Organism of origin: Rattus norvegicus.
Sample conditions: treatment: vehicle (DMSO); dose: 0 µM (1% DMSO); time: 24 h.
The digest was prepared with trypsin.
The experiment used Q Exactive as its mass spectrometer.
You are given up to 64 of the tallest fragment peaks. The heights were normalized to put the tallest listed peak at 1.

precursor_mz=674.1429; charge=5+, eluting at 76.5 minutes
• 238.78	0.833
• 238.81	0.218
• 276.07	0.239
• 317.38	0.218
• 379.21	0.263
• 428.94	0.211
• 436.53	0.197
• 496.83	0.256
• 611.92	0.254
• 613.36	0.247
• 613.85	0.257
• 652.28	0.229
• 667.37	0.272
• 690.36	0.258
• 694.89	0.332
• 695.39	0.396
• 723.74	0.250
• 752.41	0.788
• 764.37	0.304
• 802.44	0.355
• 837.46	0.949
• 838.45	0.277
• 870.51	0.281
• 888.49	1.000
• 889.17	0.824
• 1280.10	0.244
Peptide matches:
* ELAC(cam)DDPETEHVALIAVDYLNKHLLQGFR [90%]
Theoretical neutral mass: 3365.6714 Da
Precursor mass error: +2.0 ppm
Explained intensity: 43%
Backbone bonds with an ion: 7 of 28
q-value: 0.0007
Protein: Alpha-2-HS-glycoprotein (Ahsg, P24090)
Neutral mass: 3365.678 Da
Order taken from the database: E1-D6, P7-I15, A16-V17, L20-K22, H23-Q26, G27-R29
Ions assigned:
888.49: y23(3+)
837.46: y14(2+)
752.41: y12(2+)
695.39: y11(2+)+i
694.89: y11(2+)
870.51: y7
379.21: y3
613.36: y10(2+)